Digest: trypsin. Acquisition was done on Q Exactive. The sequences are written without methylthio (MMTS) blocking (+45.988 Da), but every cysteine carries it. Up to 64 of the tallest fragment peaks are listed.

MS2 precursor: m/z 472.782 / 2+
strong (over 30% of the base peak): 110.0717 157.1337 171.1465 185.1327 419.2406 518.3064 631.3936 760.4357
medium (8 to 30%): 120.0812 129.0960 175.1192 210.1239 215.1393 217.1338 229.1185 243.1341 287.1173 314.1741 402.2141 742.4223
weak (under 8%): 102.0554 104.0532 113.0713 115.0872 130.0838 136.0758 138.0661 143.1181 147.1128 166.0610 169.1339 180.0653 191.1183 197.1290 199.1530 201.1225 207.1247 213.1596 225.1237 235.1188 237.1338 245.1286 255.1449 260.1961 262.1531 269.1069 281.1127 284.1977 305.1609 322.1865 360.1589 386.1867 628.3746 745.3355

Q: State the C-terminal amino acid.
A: R, that is, arginine.

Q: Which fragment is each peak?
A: E immonium = 102.0554 | F immonium = 120.0812 | a2 = 157.1337 | VP-CO internal = 169.1339 | y1 = 175.1192 | VP internal = 197.1290 | IV internal = 213.1596 | LE-CO internal = 215.1393 | PF-CO internal = 217.1338 | LE-H2O internal = 225.1237 | LE internal = 243.1341 | PF internal = 245.1286 | y2-NH3 = 305.1609 | b3 = 314.1741 | y2 = 322.1865 | y3-NH3 = 402.2141 | y3 = 419.2406 | y4 = 518.3064 | y5 = 631.3936 | y6-H2O = 742.4223 | y6 = 760.4357

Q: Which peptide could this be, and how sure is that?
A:
1. ALEIVPFR [99%]

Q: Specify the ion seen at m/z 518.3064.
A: You are looking at y4 at m/z 518.3064, which corresponds to the last 4 residues (VPFR), charge 1+.

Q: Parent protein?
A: 3'-phosphoadenosine 5'-phosphosulfate synthase 1 (PAPSS1, A0A8V0XTM2), residues 554 to 561.